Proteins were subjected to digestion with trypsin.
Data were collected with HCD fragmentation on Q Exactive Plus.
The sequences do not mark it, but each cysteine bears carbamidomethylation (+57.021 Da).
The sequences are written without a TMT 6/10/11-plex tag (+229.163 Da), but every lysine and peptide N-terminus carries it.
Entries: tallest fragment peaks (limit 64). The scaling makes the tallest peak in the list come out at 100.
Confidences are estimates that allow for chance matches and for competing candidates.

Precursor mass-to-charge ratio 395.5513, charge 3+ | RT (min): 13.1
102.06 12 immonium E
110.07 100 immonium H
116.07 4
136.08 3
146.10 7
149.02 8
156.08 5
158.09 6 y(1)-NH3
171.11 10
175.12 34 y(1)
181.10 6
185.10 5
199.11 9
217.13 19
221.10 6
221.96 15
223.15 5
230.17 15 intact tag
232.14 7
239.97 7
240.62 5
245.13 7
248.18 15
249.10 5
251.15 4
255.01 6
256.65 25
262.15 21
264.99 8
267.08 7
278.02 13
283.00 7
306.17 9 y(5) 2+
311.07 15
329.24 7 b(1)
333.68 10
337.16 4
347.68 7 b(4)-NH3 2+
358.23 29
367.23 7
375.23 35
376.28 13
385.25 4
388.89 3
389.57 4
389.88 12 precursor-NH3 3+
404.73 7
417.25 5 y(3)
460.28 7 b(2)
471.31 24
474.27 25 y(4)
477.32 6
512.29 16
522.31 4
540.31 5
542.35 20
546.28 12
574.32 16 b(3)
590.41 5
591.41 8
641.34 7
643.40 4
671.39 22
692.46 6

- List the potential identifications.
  {"VMNHGLER": "99%"}
Likely also present: QLAEHISR, charge 3, m/z 394.90; its peaks: 262.15 is y(2), 375.23 is y(3), 471.31 is b(2), 512.29 is y(4), 542.35 is b(3), 641.34 is y(5), 671.39 is b(4)